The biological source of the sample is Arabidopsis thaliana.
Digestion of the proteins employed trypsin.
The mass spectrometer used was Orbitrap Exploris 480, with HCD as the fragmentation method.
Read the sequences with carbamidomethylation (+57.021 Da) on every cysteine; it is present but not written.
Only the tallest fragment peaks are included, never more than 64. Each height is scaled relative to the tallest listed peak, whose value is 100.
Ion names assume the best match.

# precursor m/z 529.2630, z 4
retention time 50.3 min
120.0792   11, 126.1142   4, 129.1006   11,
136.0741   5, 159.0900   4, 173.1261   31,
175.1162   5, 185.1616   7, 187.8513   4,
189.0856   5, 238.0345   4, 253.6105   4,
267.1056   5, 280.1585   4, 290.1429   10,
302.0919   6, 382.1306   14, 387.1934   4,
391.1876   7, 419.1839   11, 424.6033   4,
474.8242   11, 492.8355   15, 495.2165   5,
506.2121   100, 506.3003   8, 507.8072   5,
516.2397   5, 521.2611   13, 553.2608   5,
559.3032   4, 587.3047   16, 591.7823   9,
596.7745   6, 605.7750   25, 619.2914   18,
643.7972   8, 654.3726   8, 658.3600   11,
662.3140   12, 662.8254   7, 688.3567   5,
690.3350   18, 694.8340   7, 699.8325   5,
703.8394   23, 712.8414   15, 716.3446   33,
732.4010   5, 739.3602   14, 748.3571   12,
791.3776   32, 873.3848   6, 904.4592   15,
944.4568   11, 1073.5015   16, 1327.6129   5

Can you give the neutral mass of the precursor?
M = (m/z − 1.00728) × 4 = 2113.023 Da.

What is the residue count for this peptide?
The peptide is 18 residues long.

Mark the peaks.
- 290.1429: y2 +RD
- 419.1839: y3 +E
- 506.2121: y4 +S
- 253.6105: y4(2+)
- 619.2914: y5 +I
- 690.3350: y6 +A
- 791.3776: y7 +T
- 904.4592: y8 +L
- 521.2611: y9(2+) +H
- 699.8325: y12(2+) +IDE
- 587.3047: b5
- 716.3446: b6 +E
- 944.4568: b8 +ID
- 1073.5015: b9 +E
- 605.7750: b10(2+) +H
- 662.3140: b11(2+) +L
- 712.8414: b12(2+) +T
- 748.3571: b13(2+) +A
- 387.1934: y7-H2O(2+)
- 596.7745: b10-H2O(2+)
- 703.8394: b12-H2O(2+)
- 739.3602: b13-H2O(2+)
- 173.1261: a2
- 688.3567: a6
- 267.1056: internal EH
- 382.1306: internal DEH

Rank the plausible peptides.
SLRTEEIDEHLTAISERD
Estimated probability: 0.99
Other candidates: nothing close

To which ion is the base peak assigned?
m/z 506.2121 corresponds to y4, i.e. the last 4 residues (SERD), charge 1+.

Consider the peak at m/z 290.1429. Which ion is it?
The peak at m/z 290.1429 is the ion y2, which here means the last 2 residues (RD), charge 1+.

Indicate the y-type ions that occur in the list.
y2, y3, y4, y5, y6, y7, y8, y9 and y12.